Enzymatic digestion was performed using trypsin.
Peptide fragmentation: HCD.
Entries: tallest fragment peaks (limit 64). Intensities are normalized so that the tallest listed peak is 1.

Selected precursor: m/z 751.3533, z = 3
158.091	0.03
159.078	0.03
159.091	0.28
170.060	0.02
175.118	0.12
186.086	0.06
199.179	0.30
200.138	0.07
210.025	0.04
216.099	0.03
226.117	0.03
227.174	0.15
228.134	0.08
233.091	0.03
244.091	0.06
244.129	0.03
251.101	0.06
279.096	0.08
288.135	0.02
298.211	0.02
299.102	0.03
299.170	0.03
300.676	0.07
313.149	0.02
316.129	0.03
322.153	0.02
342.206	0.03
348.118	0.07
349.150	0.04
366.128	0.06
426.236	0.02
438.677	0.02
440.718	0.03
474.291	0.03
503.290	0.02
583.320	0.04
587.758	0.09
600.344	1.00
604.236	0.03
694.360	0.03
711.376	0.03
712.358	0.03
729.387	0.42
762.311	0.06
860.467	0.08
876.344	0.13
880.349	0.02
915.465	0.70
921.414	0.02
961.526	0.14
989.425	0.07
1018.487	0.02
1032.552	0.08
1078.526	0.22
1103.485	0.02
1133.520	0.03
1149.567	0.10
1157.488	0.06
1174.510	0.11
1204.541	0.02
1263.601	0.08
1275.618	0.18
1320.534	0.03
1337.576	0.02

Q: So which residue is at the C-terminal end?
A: Arginine, i.e. R.

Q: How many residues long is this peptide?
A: The peptide has 19 residues.

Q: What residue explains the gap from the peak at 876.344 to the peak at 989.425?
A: Difference 113.081, in line with leucine or isoleucine (L/I) (residue mass 113.084).

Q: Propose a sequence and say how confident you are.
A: DKCEQSANLNAYWEPNTLR
Match confidence: 99%
Close rivals: none

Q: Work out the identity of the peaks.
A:
* 158.091 = y(1)-NH3
* 159.091 = immonium W
* 175.118 = y(1)
* 186.086 = AN internal
* 200.138 = NL-CO internal
* 216.099 = QS internal
* 226.117 = b(2)-H2O
* 228.134 = NL internal
* 244.129 = b(2)
* 288.135 = WE-CO internal
* 299.170 = ANL internal
* 300.676 = y(5)(2+)
* 313.149 = PNT internal
* 316.129 = WE internal
* 349.150 = NAY internal
* 426.236 = PNTL internal
* 438.677 = b(8)(2+)
* 503.290 = y(4)
* 583.320 = y(5)-NH3
* 587.758 = b(11)(2+)
* 600.344 = y(5)
* 604.236 = b(5)
* 711.376 = y(6)-H2O
* 712.358 = y(6)-NH3
* 729.387 = y(6)
* 762.311 = b(7)
* 876.344 = b(8)
* 915.465 = y(7)
* 989.425 = b(9)
* 1078.526 = y(8)
* 1103.485 = b(10)
* 1149.567 = y(9)
* 1157.488 = b(11)-NH3
* 1174.510 = b(11)
* 1263.601 = y(10)
* 1320.534 = b(12)-NH3
* 1337.576 = b(12)

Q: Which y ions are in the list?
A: y1, y4, y5, y6, y7, y8, y9 and y10.

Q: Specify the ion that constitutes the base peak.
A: m/z 600.344 is due to y(5), that is, the last 5 residues (PNTLR), charge 1+.

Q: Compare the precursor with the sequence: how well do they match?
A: Taking 751.3515 as the calculated m/z, the error equals +2.3 ppm.